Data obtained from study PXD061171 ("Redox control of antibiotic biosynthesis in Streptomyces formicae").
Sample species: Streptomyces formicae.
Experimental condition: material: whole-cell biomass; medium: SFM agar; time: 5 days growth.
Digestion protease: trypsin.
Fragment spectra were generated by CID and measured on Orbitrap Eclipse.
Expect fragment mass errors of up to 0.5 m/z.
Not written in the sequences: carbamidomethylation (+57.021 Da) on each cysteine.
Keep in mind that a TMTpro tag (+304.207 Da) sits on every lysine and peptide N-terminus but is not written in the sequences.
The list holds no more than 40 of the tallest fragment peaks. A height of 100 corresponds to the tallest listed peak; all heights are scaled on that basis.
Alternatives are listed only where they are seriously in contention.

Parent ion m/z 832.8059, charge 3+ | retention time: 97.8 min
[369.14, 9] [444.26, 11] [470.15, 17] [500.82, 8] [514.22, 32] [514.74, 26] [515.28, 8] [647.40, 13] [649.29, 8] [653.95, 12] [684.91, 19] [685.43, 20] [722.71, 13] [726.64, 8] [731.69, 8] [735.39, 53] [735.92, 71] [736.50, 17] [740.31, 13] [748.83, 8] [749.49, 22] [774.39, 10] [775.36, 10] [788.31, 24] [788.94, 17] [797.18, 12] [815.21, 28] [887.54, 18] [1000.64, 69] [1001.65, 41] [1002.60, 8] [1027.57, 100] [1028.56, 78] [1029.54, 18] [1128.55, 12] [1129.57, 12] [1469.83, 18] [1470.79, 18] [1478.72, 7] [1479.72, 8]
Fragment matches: 647.40 y5, 1027.57 y9, 514.22 y9 2+, 1128.55 y10 +T, 748.83 y14 2+, 774.39 b5, 887.54 b6 +L, 444.26 b6 2+, 1000.64 b7 +L, 500.82 b7 2+, 649.29 b10 2+ +PAE, 684.91 b11 2+ +A, 1469.83 b12 +T, 735.92 b12 2+, 1478.72 y14-H2O, 1479.72 y14-NH3, 726.64 b12-H2O 2+, 1001.65 b7 13C, 1028.56 y9 13C, 1470.79 b12 13C
Top candidate: GLDLALLPAEATPPGEPLYVR [highly likely]
Precursor mass error: -0.1 ppm; Share of listed intensity explained: 62%; Bond coverage: 7 of 20